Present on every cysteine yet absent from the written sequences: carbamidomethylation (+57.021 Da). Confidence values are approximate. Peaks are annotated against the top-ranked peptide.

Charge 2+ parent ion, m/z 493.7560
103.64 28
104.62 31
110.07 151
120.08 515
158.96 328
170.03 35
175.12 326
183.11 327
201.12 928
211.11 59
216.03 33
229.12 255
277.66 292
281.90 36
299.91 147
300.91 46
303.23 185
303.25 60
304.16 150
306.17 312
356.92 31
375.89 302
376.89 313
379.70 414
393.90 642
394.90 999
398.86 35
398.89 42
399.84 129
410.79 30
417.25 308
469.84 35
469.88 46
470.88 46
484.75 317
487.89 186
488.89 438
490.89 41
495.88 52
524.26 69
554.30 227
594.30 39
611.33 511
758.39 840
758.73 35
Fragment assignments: 201.12 [a_2], 758.39 [y_6], 120.08 [imm. F], 611.33 [y_5], 379.70 [y_6^2+], 175.12 [y_1], 484.75 [precursor-H2O^2+], 306.17 [y_5^2+], 417.25 [y_3], 277.66 [y_4^2+], 229.12 [b_2], 554.30 [y_4], 110.07 [imm. H], 304.16 [y_2], 211.11 [b_2-H2O], 594.30 [y_5-NH3]
Top candidate: EVFGHLER
P(correct): 0.99
Mods: none; Chemical formula: C44H67N13O13; Calculated monoisotopic mass: 985.4981 Da; Precursor error: -0.7 ppm; Intensity explained: 54%; From protein: CyanoQ (psbQ, P73048); Residues: 107-114; Protein's organism: Synechocystis sp.; Precursor neutral mass: 985.497 Da; Order not shown by the fragments: E1-V2

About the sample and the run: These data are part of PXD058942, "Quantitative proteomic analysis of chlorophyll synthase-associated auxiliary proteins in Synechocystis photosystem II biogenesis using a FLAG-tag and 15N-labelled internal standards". The sample originates from Synechocystis sp. PCC 6803. Experimental condition: strain: FLAG-ChlG/ΔchlG/ΔhliC; genotype: FLAG-tagged ChlG, chlG deletion, hliC knockout; material: thylakoid membranes; treatment: high light (300 µmol photons m-2 s-1); time: 2 h high light; medium: BG11; extract: anti-FLAG pulldown of FLAG-ChlG complexes. Protease for the digest: trypsin. Instrument for these spectra: Q Exactive HF.